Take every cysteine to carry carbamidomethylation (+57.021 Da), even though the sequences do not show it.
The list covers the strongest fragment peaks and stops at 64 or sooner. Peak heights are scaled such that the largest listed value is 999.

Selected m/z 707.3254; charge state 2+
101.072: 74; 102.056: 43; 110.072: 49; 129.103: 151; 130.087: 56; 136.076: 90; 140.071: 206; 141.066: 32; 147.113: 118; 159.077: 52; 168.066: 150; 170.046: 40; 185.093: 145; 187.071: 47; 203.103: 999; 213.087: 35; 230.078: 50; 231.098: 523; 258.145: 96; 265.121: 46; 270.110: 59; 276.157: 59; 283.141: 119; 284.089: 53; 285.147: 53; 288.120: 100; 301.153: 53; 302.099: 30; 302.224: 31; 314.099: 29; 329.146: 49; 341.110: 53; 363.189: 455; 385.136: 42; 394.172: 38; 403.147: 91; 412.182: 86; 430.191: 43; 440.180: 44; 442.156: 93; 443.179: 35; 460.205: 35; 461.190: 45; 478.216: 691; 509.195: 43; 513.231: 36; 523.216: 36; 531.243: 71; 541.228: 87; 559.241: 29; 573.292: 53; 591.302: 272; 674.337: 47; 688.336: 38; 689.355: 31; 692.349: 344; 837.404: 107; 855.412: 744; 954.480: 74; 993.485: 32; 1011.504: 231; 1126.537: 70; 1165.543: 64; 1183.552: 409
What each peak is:
102.06 → E immonium
129.10 → y1-H2O
130.09 → y1-NH3
136.08 → Y immonium
147.11 → y1
159.08 → internal-EG-CO
187.07 → internal-EG
203.10 → a2
213.09 → b2-H2O
230.08 → internal-GDG
231.10 → b2
258.15 → y2-H2O
265.12 → internal-YT
270.11 → b3-H2O
276.16 → y2
284.09 → internal-EGD-H2O
288.12 → b3
302.10 → internal-EGD
329.15 → internal-GDGV
363.19 → y3
385.14 → b4-H2O
403.15 → b4
442.16 → b5-H2O
460.21 → y4-H2O
461.19 → y4-NH3
478.22 → y4
531.24 → a6
541.23 → b6-H2O
559.24 → b6
573.29 → y5-H2O
591.30 → y5
674.34 → y6-H2O
692.35 → y6
837.40 → y7-H2O
855.41 → y7
954.48 → y8
993.49 → y9-H2O
1011.50 → y9
1126.54 → y10
1165.54 → y11-H2O
1183.55 → y11
Top hit: TEGDGVYTLN(+0.98)SEK (confidence 99%)
Bonds covered: 11 of 12; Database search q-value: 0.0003; Order not shown by the fragments: T1-E2

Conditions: Sample: Ursus arctos arctos. Experimental condition: material: blood plasma (EDTA); extract: 50K MWCO filter permeate. Proteins were subjected to digestion with trypsin. Fragment spectra were generated by HCD and measured on Q Exactive HF.